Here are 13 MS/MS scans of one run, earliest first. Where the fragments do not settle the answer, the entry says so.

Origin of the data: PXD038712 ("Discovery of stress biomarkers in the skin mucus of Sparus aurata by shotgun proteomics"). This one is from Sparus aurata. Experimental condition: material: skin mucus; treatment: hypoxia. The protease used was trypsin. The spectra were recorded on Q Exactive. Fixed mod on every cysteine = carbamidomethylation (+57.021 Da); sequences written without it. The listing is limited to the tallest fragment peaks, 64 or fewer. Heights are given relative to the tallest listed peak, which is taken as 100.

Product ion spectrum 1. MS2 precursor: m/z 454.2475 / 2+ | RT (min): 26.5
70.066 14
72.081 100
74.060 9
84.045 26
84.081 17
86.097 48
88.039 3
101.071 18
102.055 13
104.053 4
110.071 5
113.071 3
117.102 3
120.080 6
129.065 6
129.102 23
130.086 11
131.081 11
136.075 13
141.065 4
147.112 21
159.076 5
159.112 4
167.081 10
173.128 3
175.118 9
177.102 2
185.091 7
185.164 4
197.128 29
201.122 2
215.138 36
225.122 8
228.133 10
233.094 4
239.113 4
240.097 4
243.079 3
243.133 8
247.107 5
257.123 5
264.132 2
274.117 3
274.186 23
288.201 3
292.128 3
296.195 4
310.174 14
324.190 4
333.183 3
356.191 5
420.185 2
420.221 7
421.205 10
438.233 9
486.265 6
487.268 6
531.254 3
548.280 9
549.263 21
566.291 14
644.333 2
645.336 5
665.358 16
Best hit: ELVQQYK (confidence 99%)
Peak labels:
- immonium V, 72.081
- immonium E-H2O, 84.045
- immonium K-NH3, 84.081
- immonium L/I, 86.097
- immonium Q, 101.071
- a1, 102.055
- y1-H2O, 129.102
- y1-NH3, 130.086
- immonium Y, 136.075
- y1, 147.112
- a2, 215.138
- b2-H2O, 225.122
- int(VQ), 228.133
- b2, 243.133
- int(QQ), 257.123
- int(QY-CO), 264.132
- int(QY), 292.128
- y2, 310.174
- b3-H2O, 324.190
- y5²⁺, 333.183
- int(VQQ), 356.191
- int(QQY), 420.185
- y3-H2O, 420.221
- y3-NH3, 421.205
- y3, 438.233
- y4-H2O, 548.280
- y4-NH3, 549.263
- y4, 566.291
- y5, 665.358

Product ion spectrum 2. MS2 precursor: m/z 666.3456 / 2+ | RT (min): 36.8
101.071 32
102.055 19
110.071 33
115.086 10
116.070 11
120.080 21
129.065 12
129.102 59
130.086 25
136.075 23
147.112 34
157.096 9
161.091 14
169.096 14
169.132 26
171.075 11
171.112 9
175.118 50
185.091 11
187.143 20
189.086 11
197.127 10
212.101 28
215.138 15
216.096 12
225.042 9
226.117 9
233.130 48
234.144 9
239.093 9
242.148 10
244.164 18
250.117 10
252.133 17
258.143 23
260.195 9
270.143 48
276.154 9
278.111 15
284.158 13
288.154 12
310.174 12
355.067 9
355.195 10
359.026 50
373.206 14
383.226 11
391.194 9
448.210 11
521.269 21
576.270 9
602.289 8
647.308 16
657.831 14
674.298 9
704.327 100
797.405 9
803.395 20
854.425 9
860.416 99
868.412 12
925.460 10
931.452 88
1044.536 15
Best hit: VSTLAGVGAQGTDR (confidence 90%)
Peak labels:
- immonium Q, 101.071
- b2-H2O, 169.096
- y1, 175.118
- int(LAG), 242.148
- b3-H2O, 270.143
- b3, 288.154
- int(STLA), 373.206
- b4-H2O, 383.226
- y3, 391.194
- y4, 448.210
- y5, 576.270
- y6, 647.308
- precursor-NH3²⁺, 657.831
- y7, 704.327
- y8, 803.395
- y9, 860.416
- y10, 931.452
- y11, 1044.536

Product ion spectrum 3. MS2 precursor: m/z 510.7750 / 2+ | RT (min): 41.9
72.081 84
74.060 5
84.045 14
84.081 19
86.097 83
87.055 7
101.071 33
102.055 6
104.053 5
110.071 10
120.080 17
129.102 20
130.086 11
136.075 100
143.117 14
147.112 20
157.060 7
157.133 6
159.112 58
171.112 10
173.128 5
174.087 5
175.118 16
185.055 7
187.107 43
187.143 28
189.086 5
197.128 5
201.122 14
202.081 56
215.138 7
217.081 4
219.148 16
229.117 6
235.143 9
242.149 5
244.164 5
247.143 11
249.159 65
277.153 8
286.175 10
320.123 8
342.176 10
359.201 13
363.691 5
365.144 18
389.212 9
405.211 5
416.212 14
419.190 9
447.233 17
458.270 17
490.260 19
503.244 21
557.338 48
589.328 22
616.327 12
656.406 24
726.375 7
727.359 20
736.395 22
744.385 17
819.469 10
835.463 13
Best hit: SNYVVVPSR (confidence 95%)
Peak labels:
- immonium V, 72.081
- immonium N, 87.055
- immonium Y, 136.075
- a2, 174.087
- y1, 175.118
- b2-NH3, 185.055
- b2, 202.081
- y3-NH3, 342.176
- y3, 359.201
- b3, 365.144
- y4, 458.270
- y5, 557.338
- y6, 656.406
- y7, 819.469

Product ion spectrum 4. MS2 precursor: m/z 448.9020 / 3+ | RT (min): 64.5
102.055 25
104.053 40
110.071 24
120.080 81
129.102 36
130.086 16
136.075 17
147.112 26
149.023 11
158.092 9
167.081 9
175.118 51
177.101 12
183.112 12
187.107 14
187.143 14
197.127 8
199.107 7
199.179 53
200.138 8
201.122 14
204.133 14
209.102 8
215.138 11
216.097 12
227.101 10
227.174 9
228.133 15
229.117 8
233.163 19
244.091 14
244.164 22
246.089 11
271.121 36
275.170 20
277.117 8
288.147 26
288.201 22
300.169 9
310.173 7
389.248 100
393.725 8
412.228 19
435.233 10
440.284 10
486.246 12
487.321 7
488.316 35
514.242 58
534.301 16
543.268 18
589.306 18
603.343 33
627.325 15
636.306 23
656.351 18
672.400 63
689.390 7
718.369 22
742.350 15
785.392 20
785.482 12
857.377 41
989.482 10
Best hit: MRPELDDVTLR (confidence 99%)
Peak labels:
- immonium E, 102.055
- immonium M, 104.053
- y1-NH3, 158.092
- y1, 175.118
- b2-NH3, 271.121
- b2, 288.147
- y2, 288.201
- y3, 389.248
- a4, 486.246
- y4, 488.316
- b4, 514.242
- y5, 603.343
- b5, 627.325
- y6, 718.369
- b6, 742.350
- b7, 857.377
Probably co-isolated: INEGFELMHAGK, 3+, precursor 449.22. Ions: y1 147.112, y2 204.133, b2 228.133, y3 275.170, y4 412.228, y5 543.268, y6 656.351, y7 785.392, y9 989.482

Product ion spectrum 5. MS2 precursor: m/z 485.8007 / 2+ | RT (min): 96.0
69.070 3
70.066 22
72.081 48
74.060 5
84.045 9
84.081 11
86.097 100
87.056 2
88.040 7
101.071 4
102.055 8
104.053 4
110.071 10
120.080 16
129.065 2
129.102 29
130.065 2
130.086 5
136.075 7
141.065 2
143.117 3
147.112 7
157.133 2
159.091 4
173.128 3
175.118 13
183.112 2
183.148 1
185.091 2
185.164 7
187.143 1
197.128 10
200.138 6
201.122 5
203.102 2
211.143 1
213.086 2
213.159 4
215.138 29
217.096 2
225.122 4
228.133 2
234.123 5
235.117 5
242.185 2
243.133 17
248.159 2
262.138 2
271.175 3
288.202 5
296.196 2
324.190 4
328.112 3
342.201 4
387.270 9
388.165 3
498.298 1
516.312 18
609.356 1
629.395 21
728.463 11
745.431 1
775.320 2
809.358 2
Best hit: ELVLEVIR (confidence 99%)
Peak labels:
- immonium V, 72.081
- immonium E-H2O, 84.045
- immonium L/I, 86.097
- a1, 102.055
- y1, 175.118
- int(LV-CO), 185.164
- int(LV), 213.159
- a2, 215.138
- b2-H2O, 225.122
- b2, 243.133
- y2-NH3, 271.175
- y2, 288.202
- b3-H2O, 324.190
- b3, 342.201
- y3, 387.270
- y4-H2O, 498.298
- y4, 516.312
- y5, 629.395
- y6, 728.463

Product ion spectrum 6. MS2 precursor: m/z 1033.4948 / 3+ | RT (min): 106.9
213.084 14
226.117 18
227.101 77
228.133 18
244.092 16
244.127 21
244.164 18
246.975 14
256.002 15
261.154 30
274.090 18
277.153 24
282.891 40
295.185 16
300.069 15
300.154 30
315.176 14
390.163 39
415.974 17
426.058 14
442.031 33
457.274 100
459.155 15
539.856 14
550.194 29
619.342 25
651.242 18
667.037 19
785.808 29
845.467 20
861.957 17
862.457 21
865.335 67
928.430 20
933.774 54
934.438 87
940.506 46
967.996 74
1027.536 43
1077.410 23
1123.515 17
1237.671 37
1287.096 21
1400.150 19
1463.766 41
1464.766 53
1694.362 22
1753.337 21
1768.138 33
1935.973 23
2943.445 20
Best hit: DALPEYCTVDPDMKPEPISPTGEVPVNK (confidence 90%)
Peak labels:
- y2-NH3, 244.127
- y2, 261.154
- b3, 300.154
- int(PEY), 390.163
- y4, 457.274
- int(DPDM), 459.155
- int(PEYC), 550.194
- y12²⁺, 619.342
- int(PEYCT), 651.242
- y16²⁺, 861.957
- y16²⁺ 13C, 862.457
- y25³⁺, 933.774
- y9, 940.506
- y18²⁺, 967.996
- y10, 1027.536
- y12, 1237.671
- y25²⁺, 1400.150
- y14, 1463.766
- y14 13C, 1464.766

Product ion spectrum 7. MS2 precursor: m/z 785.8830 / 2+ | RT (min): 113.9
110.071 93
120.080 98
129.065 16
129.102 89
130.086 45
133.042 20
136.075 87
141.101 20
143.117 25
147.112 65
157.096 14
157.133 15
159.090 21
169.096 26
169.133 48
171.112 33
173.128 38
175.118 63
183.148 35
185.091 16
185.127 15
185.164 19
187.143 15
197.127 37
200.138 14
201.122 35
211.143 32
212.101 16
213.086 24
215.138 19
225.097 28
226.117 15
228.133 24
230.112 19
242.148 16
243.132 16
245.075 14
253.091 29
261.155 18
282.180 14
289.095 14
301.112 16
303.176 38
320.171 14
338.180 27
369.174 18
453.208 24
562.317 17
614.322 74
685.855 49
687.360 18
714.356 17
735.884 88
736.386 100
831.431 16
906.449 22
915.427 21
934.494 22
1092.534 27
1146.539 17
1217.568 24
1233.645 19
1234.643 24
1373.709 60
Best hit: QGDLEIWDPVDQR (confidence 90%)
Peak labels:
- immonium W, 159.090
- y1, 175.118
- b3, 301.112
- y2, 303.176
- y5, 614.322
- y7, 915.427
Probably co-isolated: SLHDALCVLSQTVK, 2+, precursor 785.92. Ions: y1 147.112, b2 201.122, b3 338.180, b4 453.208, y5 562.317, y8 934.494, y11 1233.645

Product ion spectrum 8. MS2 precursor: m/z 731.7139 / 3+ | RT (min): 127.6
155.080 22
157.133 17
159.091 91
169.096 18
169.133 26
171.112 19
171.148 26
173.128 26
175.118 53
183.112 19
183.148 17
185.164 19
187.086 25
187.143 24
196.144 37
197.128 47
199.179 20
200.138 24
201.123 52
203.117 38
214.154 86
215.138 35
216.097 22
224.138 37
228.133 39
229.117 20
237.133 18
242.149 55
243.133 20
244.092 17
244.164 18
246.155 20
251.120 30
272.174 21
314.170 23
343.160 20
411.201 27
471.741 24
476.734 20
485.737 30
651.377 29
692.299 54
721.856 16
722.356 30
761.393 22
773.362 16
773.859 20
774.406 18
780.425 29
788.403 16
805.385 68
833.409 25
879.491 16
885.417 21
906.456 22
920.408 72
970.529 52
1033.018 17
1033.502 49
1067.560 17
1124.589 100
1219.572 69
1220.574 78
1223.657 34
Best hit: KFEQNVSHVGSTVESLLYR (confidence 99%)
Peak labels:
- y1, 175.118
- b8-H2O²⁺, 476.734
- b8²⁺, 485.737
- y5, 651.377
- y6, 780.425
- b7, 833.409
- y7, 879.491
- y18²⁺, 1033.018
- y9, 1067.560
- y10, 1124.589
- y11, 1223.657

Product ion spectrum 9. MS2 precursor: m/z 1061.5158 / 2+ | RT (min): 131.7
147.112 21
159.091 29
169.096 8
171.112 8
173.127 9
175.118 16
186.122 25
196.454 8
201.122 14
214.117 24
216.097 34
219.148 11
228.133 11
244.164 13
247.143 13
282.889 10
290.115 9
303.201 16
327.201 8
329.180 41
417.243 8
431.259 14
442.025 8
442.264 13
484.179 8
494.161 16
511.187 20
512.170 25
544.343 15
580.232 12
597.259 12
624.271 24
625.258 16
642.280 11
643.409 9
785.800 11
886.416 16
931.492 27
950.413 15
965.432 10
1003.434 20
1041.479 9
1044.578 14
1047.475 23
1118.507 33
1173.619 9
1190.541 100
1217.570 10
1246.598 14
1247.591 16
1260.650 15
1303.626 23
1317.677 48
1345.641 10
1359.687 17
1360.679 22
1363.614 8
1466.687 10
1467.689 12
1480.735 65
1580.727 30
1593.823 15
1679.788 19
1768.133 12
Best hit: EGGGNNIYGSEICQVLQGVK (confidence 99%)
Peak labels:
- y1, 147.112
- a3, 216.097
- y3, 303.201
- y4, 431.259
- b6-H2O, 511.187
- b6-NH3, 512.170
- y5, 544.343
- b7-H2O, 624.271
- b7-NH3, 625.258
- b7, 642.280
- y6, 643.409
- y8, 931.492
- y9, 1044.578
- y10, 1173.619
- y11, 1260.650
- y12, 1317.677
- y13, 1480.735
- y14, 1593.823

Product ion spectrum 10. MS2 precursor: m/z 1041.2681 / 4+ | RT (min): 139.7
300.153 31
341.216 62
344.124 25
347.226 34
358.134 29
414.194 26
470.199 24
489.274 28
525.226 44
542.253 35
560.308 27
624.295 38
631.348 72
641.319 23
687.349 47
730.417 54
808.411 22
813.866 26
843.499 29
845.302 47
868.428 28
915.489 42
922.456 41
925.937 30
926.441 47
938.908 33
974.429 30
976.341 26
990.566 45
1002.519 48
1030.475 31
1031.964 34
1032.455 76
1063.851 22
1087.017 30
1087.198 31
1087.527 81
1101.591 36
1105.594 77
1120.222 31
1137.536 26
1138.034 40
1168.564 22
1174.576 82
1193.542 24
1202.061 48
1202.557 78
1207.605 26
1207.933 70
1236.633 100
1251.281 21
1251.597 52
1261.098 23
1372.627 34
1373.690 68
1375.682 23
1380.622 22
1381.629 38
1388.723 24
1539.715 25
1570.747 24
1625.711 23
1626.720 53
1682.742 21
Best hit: ALDNQVYVATASPARDETASYVAWGHSTVVSPWGEVISK (confidence 90%)
Peak labels:
- b3, 300.153
- y3, 347.226
- int(DNQ), 358.134
- b4, 414.194
- int(PWGE), 470.199
- b5-NH3, 525.226
- b5, 542.253
- b6-NH3, 624.295
- b6, 641.319
- y8, 915.489
- y9, 1002.519
- y31³⁺, 1087.198
- y31³⁺ 13C, 1087.527
- y10, 1101.591
- y32³⁺, 1120.222
- y33³⁺, 1174.576
- y34³⁺, 1207.605
- y34³⁺ 13C, 1207.933
- y13, 1388.723

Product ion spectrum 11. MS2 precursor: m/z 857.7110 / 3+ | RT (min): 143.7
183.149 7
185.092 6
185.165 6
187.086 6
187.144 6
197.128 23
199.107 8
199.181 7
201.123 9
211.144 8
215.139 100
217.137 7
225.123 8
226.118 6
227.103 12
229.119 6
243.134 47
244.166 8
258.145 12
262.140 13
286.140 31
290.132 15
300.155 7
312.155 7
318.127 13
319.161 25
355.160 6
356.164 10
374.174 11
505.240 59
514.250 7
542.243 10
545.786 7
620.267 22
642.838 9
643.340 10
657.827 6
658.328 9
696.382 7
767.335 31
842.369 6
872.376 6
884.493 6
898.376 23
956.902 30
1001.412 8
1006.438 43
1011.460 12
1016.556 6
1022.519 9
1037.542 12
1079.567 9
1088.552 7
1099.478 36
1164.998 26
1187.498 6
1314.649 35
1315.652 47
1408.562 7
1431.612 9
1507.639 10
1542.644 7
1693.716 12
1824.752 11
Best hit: EIMWVNDREEEELMFDWGDK (confidence 99%)
Peak labels:
- a2, 215.139
- b2-H2O, 225.123
- b2, 243.134
- y2, 262.140
- int(MW-CO), 290.132
- int(MW), 318.127
- y3, 319.161
- b3-H2O, 356.164
- b3, 374.174
- y4, 505.240
- b4-H2O, 542.243
- y5, 620.267
- y6, 767.335
- y13²⁺, 842.369
- y7, 898.376
- y15²⁺, 956.902
- y16²⁺, 1006.438
- y8, 1011.460
- y17²⁺, 1099.478
- y18²⁺, 1164.998
- b11, 1431.612
- b12-H2O, 1542.644
Probably co-isolated: DGLLPEQTYFVGFAR, 2+, precursor 856.93. Ions: b3 286.140, y6 696.382, y9 1088.552, y11 1314.649

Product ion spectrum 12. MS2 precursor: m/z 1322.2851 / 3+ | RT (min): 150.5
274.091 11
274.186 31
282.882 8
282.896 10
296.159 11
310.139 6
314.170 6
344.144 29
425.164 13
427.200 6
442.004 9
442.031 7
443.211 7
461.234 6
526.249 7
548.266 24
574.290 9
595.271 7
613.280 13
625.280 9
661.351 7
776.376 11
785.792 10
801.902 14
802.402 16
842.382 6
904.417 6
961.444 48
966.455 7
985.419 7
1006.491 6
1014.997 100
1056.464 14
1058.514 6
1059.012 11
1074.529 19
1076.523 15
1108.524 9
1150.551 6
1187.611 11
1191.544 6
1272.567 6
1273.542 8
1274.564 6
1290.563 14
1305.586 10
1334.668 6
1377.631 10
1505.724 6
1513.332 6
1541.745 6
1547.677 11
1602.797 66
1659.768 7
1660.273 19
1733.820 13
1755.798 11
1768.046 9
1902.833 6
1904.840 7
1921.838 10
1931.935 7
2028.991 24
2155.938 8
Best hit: DVEVTSP(+15.99)PDDSISCLAFSPPTMPGNFLIGGSWANDVR (confidence 45%); or DVEVTSPP(+15.99)DDSISCLAFSPPTMPGNFLIGGSWANDVR (confidence 45%)
Peak labels for the leading candidate:
- y2, 274.186
- int(PPT), 296.159
- b3, 344.144
- int(PPTM), 427.200
- b4, 443.211
- b5-H2O, 526.249
- y5, 574.290
- b6-H2O, 613.280
- y15²⁺, 801.902
- y15²⁺ 13C, 802.402
- y8, 904.417
- y9, 961.444
- y19-NH3²⁺, 1006.491
- y19²⁺, 1014.997
- y20²⁺, 1058.514
- y20²⁺ 13C, 1059.012
- y10, 1074.529
- y11, 1187.611
- y12, 1334.668
- y15, 1602.797
- y16, 1733.820
- y18, 1931.935
- y19, 2028.991

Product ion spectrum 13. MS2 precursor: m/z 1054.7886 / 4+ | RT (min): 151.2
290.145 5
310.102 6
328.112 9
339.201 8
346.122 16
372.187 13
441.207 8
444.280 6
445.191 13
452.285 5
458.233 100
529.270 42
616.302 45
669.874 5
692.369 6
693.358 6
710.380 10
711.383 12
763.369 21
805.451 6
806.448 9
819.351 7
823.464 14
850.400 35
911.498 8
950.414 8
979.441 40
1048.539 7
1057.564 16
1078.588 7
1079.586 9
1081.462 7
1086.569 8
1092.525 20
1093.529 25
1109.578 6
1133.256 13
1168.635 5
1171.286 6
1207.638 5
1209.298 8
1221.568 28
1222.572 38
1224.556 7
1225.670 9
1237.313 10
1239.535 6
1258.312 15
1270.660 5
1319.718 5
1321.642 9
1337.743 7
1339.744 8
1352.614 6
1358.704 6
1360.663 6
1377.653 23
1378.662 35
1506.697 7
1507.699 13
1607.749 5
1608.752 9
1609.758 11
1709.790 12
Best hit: (+42.01)-SSEVM(+15.99)NIAALGRPFTLGMLYDAHRDELIPGLTLWDQK (confidence 50%); or (+42.01)-SSEVMNIAALGRPFTLGM(+15.99)LYDAHRDELIPGLTLWDQK (confidence 5%)
Peak labels for the leading candidate:
- b3-H2O, 328.112
- b3, 346.122
- y3-H2O, 372.187
- b4, 445.191
- b7, 819.351
- y9, 1057.564
- y29³⁺, 1109.578
- y30³⁺, 1133.256
Probably co-isolated: ASVNPQLLSSVAGLLTTEGVEIESFSAPADR, 3+, precursor 1053.55. Ions: y2 290.145, y4 458.233, y5 529.270, y6 616.302, b7 710.380, y7 763.369, b8 823.464, y8 850.400, y9 979.441, y10 1092.525, y11 1221.568, b14 1337.743, y13 1377.653, y14 1506.697, y15 1607.749